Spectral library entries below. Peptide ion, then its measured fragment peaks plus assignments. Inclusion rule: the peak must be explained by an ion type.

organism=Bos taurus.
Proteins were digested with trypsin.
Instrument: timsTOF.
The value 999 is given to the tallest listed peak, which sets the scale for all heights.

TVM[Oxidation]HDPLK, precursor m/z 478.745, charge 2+
* 357.252|154 y3+
* 400.126|149 int. M[Oxidation]HD
* 470.240|165 precursor-NH3++
* 472.276|141 y4+
* 499.193|123 int. VM[Oxidation]HD
* 582.225|604 b5-H2O+
* 600.244|385 b5+
* 609.331|272 y5+
* 692.370|999 y6-CH4SO+
* 746.378|264 b7-CH4SO+
* 756.361|531 y6+
Match confidence: near certain